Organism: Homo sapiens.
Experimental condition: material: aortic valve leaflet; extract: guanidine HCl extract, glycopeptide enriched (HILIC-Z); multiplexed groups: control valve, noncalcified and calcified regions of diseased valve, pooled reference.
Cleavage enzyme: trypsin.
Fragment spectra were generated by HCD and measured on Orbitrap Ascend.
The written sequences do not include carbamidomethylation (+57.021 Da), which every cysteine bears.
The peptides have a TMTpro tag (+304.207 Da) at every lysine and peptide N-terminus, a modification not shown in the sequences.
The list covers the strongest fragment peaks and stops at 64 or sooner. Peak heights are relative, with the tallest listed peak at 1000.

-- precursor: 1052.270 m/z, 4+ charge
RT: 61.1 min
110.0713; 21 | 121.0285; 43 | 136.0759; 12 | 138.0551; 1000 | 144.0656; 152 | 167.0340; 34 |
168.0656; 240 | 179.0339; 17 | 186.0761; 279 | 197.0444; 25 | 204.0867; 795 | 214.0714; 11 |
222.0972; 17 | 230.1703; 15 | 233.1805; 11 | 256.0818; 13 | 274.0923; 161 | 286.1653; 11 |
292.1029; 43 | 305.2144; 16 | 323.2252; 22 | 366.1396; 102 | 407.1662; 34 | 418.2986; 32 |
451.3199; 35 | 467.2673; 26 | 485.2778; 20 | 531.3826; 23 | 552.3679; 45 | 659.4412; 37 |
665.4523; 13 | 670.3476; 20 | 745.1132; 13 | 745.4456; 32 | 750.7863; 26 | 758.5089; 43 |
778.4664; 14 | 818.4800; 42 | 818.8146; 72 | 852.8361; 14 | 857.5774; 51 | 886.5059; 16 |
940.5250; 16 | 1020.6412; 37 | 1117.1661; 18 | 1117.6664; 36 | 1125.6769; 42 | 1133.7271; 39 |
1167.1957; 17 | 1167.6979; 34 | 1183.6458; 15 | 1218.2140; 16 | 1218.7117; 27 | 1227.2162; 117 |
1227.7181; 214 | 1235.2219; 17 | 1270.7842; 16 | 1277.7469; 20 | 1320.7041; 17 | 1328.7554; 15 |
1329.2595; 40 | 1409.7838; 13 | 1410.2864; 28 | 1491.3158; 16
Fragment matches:
mz,ion
451.3199,y1
552.3679,y2
665.4523,y3
418.2986,b1
531.3826,b2
659.4412,b3
758.5089,b4
857.5774,b5
1020.6412,b6
1133.7271,b7
1270.7842,b8
138.0551,HexNAc fragment
144.0656,HexNAc fragment
168.0656,HexNAc-2H2O
186.0761,HexNAc-H2O
204.0867,HexNAc
274.0923,NeuAc-H2O
292.1029,NeuAc
366.1396,HexHexNAc
750.7863,Y0+++
818.4800,Y1+++
1125.6769,Y0++
1227.2162,Y1++
1328.7554,Y2++
1409.7838,Y3++
110.0713,Imm-H
136.0759,Imm-Y
305.2144,whole tag
818.8146,Y1+++ iso1
1227.7181,Y1++ iso1
1329.2595,Y2++ iso1
1410.2864,Y3++ iso1
Interpretation: LLQVVYLHSNN(+1954.70)ITK as its M+1 isotope
Confidence in the match: 90%
Modified residues: an N-glycan of composition HexNAc5Hex4NeuAc1 on N11 | Calculated monoisotopic mass: 4204.0429 Da | Explained intensity: 85% | From protein: Biglycan (BGN, P21810) | Location: 301-314 | Taxon: Homo sapiens | Precursor neutral mass: 4205.051 Da (M+1 peak)